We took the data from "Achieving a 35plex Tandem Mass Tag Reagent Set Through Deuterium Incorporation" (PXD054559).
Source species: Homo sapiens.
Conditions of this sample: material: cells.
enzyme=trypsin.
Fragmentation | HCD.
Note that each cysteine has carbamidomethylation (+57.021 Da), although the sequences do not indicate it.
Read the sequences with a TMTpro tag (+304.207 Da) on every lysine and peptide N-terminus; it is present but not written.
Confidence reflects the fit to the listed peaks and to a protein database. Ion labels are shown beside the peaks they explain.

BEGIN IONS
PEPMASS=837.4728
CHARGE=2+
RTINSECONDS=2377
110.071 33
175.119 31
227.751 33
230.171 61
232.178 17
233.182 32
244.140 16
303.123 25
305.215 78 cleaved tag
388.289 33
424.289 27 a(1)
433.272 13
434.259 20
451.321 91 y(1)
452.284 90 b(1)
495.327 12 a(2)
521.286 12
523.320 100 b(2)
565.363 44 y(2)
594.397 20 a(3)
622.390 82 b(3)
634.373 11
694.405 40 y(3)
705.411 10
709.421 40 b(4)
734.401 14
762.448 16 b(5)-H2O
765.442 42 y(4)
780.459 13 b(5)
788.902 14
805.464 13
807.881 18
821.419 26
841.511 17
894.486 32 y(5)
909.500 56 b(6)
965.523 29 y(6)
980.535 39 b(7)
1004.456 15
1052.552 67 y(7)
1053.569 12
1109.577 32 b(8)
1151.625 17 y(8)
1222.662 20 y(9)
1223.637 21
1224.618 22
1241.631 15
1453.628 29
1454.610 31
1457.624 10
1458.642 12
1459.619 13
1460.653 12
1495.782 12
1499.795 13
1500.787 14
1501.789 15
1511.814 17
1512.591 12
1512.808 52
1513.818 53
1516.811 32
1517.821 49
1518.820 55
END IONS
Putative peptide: FAVSAEAENK - near certain, 99%
Mods: only the fixed ones; Molecular formula: C62[13C]14H122N14[15N]4O23; Mass error: +1.7 ppm; Explained intensity: 51%; Bond coverage: 9 of 9; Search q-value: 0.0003; Measured neutral mass: 1672.931 Da; Residues whose order the peaks leave open: none